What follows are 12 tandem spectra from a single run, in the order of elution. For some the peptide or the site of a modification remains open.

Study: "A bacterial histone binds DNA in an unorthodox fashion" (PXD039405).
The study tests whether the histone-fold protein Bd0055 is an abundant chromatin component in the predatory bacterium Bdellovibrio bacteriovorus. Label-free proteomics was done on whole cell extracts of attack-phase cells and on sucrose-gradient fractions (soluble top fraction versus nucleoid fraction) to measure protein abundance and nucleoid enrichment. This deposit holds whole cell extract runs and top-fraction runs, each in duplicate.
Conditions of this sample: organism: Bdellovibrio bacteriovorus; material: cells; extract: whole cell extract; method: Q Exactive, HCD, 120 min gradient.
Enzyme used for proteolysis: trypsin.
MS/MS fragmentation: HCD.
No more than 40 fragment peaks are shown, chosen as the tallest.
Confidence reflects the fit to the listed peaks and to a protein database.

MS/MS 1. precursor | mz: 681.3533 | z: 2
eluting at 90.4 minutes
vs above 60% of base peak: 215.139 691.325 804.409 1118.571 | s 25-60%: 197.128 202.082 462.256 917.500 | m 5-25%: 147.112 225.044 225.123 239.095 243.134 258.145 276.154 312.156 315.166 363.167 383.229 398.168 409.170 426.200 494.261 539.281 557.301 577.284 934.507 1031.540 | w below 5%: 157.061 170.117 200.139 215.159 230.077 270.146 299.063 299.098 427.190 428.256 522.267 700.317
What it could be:
- EISNLINDSVEK via the M+1 peak (firm)
Elemental formula: C57H97N15O23; Matched intensity: 80%; From protein: Chemotaxis protein (B9G79_03390, A0A1Z3N5B9)
Explained peaks: y1 147.11, y2 276.15, y4 462.26, y5 577.28, y6 691.33, y7 804.41, y8 917.50, y9 1031.54, y10 1118.57, b2 243.13, y2-18 258.15, b2-18 225.12, b3-18 312.16, b4-18 426.20, b5-18 539.28, a2 215.14, int. SN 202.08, int. ND 230.08, int. ISN 315.17

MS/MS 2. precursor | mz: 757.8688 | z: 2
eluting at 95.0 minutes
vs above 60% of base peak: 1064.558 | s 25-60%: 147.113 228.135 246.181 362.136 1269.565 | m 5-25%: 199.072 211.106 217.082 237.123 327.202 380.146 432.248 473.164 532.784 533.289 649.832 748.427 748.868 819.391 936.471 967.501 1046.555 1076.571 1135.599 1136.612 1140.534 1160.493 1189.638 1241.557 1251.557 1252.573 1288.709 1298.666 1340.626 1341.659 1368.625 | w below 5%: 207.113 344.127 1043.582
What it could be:
- ESYAPGTIIEGEVK + a sodium ion in place of a proton (+21.982 Da) (site open) (good)
Explained peaks: y1 147.11, y2 246.18, y4 432.25, y9 967.50, y10 1064.56, y10^2 532.78, y11 1135.60, y12 1298.67, y12^2 649.83, b2 217.08, b3 380.15, b8 819.39, b11 1140.53, b12 1269.57, b13 1368.63, y10-18 1046.56, b2-18 199.07, b3-18 362.14, b12-18 1251.56, precursor-18^2 748.87, y10^2 iso1 533.29, y11 iso1 1136.61

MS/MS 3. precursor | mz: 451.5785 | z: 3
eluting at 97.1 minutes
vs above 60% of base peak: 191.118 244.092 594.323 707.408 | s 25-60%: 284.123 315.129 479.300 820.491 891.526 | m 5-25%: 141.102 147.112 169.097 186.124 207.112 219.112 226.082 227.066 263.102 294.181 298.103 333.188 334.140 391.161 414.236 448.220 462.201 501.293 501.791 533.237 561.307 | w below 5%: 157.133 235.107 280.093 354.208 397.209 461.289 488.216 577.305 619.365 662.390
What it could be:
- AFDQAIIDK[+57.0215]FK (fair)
Explained peaks: y1 147.11, y2 294.18, y3 479.30, y4 594.32, y5 707.41, y5^2 354.21, y6 820.49, y7 891.53, b2 219.11, b3 334.14, b4 462.20, b5 533.24, y3-18 461.29, y4-17 577.31, y8-18^2 501.29, y8-17^2 501.79, a2 191.12, int. FD-28 235.11, int. DQ 244.09, int. FD 263.10, int. DQA 315.13, int. FDQ 391.16, int. IDK[+57.0215] 414.24, int. DK[+57.0215]F 448.22

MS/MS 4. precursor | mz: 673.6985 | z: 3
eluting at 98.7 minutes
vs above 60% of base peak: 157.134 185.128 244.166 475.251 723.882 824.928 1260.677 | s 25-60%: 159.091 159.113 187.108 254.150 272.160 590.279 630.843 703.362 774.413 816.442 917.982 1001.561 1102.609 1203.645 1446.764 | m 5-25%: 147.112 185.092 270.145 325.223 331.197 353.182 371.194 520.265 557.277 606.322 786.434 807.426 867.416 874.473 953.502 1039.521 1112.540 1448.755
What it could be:
- IASVTTWGTTK[+57.0215]LLDGSSPK (good)
Elemental formula: C89H147N23O30; Matched intensity: 85%
Explained peaks: y1 147.11, y2 244.17, y3 331.20, y5 475.25, y6 590.28, y7 703.36, y8 816.44, y9 1001.56, y10 1102.61, y12 1260.68, y12^2 630.84, y13 1446.76, y13^2 723.88, y14^2 774.41, y15^2 824.93, y16^2 874.47, y17^2 917.98, y18^2 953.50, b2 185.13, b3 272.16, b11 1203.65, b3-18 254.15, a2 157.13, int. SV-28 159.11, int. SP 185.09, int. SV 187.11, imm(W) 159.09

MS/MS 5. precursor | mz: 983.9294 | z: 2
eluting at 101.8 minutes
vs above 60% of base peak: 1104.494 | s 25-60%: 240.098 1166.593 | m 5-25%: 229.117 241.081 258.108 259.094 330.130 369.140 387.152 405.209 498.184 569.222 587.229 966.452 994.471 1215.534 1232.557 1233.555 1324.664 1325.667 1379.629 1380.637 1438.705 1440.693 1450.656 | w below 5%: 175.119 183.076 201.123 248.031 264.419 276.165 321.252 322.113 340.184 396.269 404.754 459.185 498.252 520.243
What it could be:
- EQEEAFQPVC[+57.0215]DLDETR via the M+1 peak (firm)
Elemental formula: C81H124N22O33S; Matched intensity: 75%; From protein: Uncharacterized protein (Bd3558, Q6MHI4)
Explained peaks: y1 175.12, y2 276.17, y3 405.21, y4 520.24, y9 1104.49, y10 1232.56, y11 1379.63, y12 1450.66, b2 258.11, b3 387.15, b5 587.23, y10-17 1215.53, b2-18 240.10, b2-17 241.08, b3-18 369.14, b4-18 498.18, b5-18 569.22, int. DL-28 201.12, int. DL 229.12, int. EE 259.09, int. EEA 330.13, y10 iso1 1233.56, y11 iso1 1380.64

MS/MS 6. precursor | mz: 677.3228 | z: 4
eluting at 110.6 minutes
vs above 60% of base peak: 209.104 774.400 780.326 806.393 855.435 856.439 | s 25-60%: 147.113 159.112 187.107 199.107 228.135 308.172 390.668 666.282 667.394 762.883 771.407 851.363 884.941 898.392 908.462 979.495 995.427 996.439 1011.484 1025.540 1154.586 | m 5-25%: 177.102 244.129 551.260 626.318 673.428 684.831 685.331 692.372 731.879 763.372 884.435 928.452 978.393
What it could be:
- AHVGADDNASGVSGVM[+15.9949]ELAHYYANLK via the M+1 peak (firm)
Elemental formula: C116H177N33O40S; Matched intensity: 71%; From protein: Component of the Tol biopolymer transport system (Bd2053, Q6MLF8)
Explained peaks: y1 147.11, y6 771.41, y7 908.46, y8 979.50, y11^2 684.83, y13^2 762.88, y14^2 806.39, y16^2 884.44, b2 209.10, b3 308.17, b6 551.26, b7 666.28, b8 780.33, b8^2 390.67, b9 851.36, b11 995.43, y14-64^2 774.40, y19-18^2 1011.48, b11-17 978.39, int. VS-28 159.11, int. VS 187.11, int. NL 228.14, int. SGV 244.13, y11^2 iso1 685.33, y16^2 iso1 884.94, b11 iso1 996.44

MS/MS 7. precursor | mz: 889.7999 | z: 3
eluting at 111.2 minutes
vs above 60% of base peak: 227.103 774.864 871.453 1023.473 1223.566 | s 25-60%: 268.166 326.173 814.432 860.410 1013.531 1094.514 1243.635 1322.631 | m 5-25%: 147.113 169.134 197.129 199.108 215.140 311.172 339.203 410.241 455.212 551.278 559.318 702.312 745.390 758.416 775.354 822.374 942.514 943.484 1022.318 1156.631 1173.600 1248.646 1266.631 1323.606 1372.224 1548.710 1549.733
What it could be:
- TLEEKWGVSAAAPVAAAAAGPAAAVEEK via the M+2 peak (good)
Elemental formula: C118H189N31O39; Matched intensity: 41%; From protein: Large ribosomal subunit protein bL12 (rplL, Q6MJ06)
Explained peaks: y1 147.11, y8 814.43, y9 871.45, y11 1013.53, b2 215.14, b8 943.48, b10^2 551.28, b12 1243.64, b2-18 197.13, b3-18 326.17, b4-18 455.21, int. APV 268.17, int. AAAP 311.17, int. AAPV 339.20, int. PVAAA 410.24

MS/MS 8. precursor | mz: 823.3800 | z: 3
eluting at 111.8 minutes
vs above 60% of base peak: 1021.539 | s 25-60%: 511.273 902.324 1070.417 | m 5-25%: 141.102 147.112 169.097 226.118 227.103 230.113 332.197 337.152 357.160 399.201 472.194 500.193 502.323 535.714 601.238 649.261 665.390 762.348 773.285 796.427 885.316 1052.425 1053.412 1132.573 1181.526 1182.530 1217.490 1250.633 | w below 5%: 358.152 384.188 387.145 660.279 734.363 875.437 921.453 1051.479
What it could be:
- YGHNEGDEPAFTQPQMYELIK via the M+1 peak (firm)
Elemental formula: C110H159N27O36S; Matched intensity: 83%
Explained peaks: y1 147.11, y4 502.32, y5 665.39, y6 796.43, y8 1021.54, y8^2 511.27, y10 1250.63, b3 358.15, b4 472.19, b5 601.24, b7 773.29, b7^2 387.15, b8 902.32, b9^2 500.19, b10 1070.42, b10^2 535.71, b11 1217.49, y9-17 1132.57, int. PA-28 141.10, int. PA 169.10, int. QP 226.12, int. EP 227.10, int. TQ 230.11, int. PQM 357.16, int. PQMYE 649.26, int. PQMYEL 762.35

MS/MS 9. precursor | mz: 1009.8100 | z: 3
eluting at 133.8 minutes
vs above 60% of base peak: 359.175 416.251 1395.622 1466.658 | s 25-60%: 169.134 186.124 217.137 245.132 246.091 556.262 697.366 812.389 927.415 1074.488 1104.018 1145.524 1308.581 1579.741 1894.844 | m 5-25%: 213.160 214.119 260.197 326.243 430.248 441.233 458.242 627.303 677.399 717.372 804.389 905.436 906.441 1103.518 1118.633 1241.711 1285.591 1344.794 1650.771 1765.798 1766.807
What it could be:
- LMNVTFDPTIEDALASYAFDDSGHPATK via the M+1 peak (firm)
Elemental formula: C134H200N32O46S; Matched intensity: 79%; From protein: Zn-dependent protease (B9G79_14950, A0A1Z3NBC1)
Explained peaks: y4 416.25, y7 697.37, y8 812.39, y9 927.42, y10 1074.49, y11 1145.52, y12 1308.58, y13 1395.62, y14 1466.66, y15 1579.74, y16 1650.77, y17 1765.80, y18 1894.84, y21^2 1103.52, b2 245.13, b3 359.18, b4 458.24, a2 217.14, a4 430.25, int. NV-28 186.12, int. NV 214.12, int. MN 246.09, int. PTIE 441.23, int. PTIED 556.26, y21^2 iso1 1104.02, y17 iso1 1766.81

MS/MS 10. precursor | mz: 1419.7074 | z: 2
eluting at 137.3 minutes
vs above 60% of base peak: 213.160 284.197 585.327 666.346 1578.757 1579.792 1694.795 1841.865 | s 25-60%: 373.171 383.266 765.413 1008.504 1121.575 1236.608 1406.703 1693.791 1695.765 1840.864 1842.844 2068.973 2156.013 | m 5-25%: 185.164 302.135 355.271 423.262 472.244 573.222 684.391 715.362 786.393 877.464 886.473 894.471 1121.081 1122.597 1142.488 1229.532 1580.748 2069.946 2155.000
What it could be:
- IVAVSDVSGGIFN[+0.9840]GDGLDINEVNEYIK (firm)
Elemental formula: C125H196N30O45; Matched intensity: 76%; From protein: Glutamate dehydrogenase (Bd0717, Q6MPX2)
Explained peaks: y3 423.26, y5 666.35, y6 765.41, y7 894.47, y8 1008.50, y9 1121.58, y10 1236.61, y12 1406.70, y14 1578.76, y15 1693.79, y16 1840.86, y20 2155.00, b2 213.16, b3 284.20, b4 383.27, b6 585.33, b7 684.39, b22-17 2156.01, a2 185.16, a4 355.27, int. VSD 302.14, int. AVSD 373.17, y15 iso1 1694.80, y16 iso1 1841.87

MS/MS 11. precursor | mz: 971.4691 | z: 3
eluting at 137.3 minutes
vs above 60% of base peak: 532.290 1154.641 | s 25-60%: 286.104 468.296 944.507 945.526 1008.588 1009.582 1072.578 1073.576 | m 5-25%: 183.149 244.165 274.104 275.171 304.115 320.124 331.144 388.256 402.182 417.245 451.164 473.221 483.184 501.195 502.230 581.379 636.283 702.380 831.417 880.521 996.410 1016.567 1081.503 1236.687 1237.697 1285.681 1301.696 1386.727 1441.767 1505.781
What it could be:
- AMQAAYGMEAQC[+57.0215]VLTMPILEGIDGVNK via the M+2 peak (good)
Elemental formula: C124H204N32O40S4; Matched intensity: 30%; From protein: Tyrosine--tRNA ligase (tyrS, Q6MNQ2)
Explained peaks: y4 417.25, y7 702.38, y8 831.42, y9 944.51, y11 1154.64, y12 1285.68, y13 1386.73, b3 331.14, b4 402.18, b5 473.22, b6 636.28

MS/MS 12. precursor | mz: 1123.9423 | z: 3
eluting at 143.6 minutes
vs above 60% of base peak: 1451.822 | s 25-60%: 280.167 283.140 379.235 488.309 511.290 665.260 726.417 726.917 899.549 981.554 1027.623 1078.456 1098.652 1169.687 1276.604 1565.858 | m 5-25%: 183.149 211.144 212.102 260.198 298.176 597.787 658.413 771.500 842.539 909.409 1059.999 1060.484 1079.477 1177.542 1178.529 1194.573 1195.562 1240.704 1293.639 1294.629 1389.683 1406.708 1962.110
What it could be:
- QYFNELNWVVLPLSVNPNAAAQGALAVEVLK via the M+2 peak (firm)
Elemental formula: C156H243N39O44; Matched intensity: 84%; From protein: Hydroxymethylbilane synthase (B9G79_02245, A0A1Z3N4S7)
Explained peaks: y2 260.20, y4 488.31, y6 658.41, y7 771.50, y8 842.54, y9 899.55, y10 1027.62, y11 1098.65, y12 1169.69, y15 1451.82, y15^2 726.42, y16 1565.86, y20 1962.11, y20^2 981.55, b7 909.41, b9 1194.57, b10 1293.64, b11 1406.71, b5-17 665.26, b8-17 1078.46, b9-17 1177.54, b10-17 1276.60, b11-17 1389.68, int. LP-28 183.15, int. LP 211.14, int. NP 212.10, int. PLS-18 280.17, int. PNA 283.14, int. PLS 298.18, int. PLSVN 511.29, y15^2 iso1 726.92